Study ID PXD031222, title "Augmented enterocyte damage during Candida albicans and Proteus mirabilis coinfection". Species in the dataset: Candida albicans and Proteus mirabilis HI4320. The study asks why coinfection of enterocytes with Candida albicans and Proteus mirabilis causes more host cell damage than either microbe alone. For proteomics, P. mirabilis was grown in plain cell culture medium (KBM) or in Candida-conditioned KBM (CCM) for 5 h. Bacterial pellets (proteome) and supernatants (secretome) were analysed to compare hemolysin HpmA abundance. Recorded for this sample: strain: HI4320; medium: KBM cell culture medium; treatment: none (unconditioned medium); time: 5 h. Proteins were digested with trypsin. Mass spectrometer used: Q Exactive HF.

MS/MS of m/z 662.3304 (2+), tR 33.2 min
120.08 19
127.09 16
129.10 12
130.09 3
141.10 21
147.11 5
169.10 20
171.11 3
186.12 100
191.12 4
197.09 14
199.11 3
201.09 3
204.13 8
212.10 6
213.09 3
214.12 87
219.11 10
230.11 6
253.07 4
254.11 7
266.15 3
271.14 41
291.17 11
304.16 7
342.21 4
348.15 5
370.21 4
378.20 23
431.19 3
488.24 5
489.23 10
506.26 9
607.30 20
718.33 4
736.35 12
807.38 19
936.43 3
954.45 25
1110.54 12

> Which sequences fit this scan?
NVGVFAETQSSGK, confident

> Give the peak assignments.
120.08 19 immonium F
127.09 16 ?
129.10 12 y1-H2O
130.09 3 y1-NH3
141.10 21 ?
147.11 5 y1
169.10 20 ?
171.11 3 ?
186.12 100 a2
191.12 4 internal FA-CO
197.09 14 b2-NH3
199.11 3 ?
201.09 3 internal AE
204.13 8 y2
212.10 6 internal TQ-H2O
213.09 3 ?
214.12 87 b2
219.11 10 internal FA
230.11 6 internal TQ
253.07 4 ?
254.11 7 b3-NH3
266.15 3 ?
271.14 41 b3
291.17 11 y3
304.16 7 internal GVF
342.21 4 a4
348.15 5 internal FAE
370.21 4 b4
378.20 23 y4
431.19 3 ?
488.24 5 y5-H2O
489.23 10 y5-NH3
506.26 9 y5
607.30 20 y6
718.33 4 y7-H2O
736.35 12 y7
807.38 19 y8
936.43 3 y9-H2O
954.45 25 y9
1110.54 12 y11